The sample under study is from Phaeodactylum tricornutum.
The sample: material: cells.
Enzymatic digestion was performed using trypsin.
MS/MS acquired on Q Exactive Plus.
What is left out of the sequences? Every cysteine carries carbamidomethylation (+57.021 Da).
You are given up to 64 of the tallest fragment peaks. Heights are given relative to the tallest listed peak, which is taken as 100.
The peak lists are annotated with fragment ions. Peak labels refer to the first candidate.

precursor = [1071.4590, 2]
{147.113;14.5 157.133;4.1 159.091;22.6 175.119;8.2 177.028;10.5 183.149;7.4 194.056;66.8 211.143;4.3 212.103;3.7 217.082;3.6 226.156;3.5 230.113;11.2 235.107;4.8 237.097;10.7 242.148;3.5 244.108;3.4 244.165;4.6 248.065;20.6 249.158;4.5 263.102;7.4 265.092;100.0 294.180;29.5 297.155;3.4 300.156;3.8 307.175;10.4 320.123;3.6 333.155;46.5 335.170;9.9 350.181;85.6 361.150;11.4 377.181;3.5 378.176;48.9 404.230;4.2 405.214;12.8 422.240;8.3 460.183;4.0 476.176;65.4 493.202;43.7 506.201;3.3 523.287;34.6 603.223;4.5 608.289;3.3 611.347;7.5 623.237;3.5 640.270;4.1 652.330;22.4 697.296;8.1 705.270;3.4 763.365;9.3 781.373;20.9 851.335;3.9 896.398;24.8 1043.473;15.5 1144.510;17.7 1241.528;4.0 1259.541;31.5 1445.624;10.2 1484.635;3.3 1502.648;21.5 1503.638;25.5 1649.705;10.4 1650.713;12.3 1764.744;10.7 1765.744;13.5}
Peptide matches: no peptide assigned
Observed mass: 2140.903 Da